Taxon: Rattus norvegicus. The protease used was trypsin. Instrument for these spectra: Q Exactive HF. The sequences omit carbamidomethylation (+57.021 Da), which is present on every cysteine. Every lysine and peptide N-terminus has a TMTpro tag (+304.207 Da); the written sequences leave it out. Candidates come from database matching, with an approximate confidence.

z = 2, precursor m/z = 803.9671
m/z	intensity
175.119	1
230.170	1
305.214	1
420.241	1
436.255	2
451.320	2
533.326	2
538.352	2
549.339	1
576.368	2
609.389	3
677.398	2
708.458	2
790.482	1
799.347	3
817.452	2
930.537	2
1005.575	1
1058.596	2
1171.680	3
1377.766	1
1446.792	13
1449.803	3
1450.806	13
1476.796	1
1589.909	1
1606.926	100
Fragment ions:
y1 +R 175.12
y9 817.45
y10 +L 930.54
y11 +Q 1058.60
y12 +L 1171.68
b1 +M 436.26
b2 +L 549.34
b3 +Q 677.40
b4 +L 790.48
b7 +GGT 1005.58
precursor 1606.93
cleaved tag 305.21
Ranked matches:
- MLQLGGTVIGSAR - 90%
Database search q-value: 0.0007; Source protein: ATP-dependent 6-phosphofructokinase, muscle type (Pfkm, P47858); Protein positions: 76-88; Precursor neutral mass: 1605.920 Da; Termini: one end was not made by the enzyme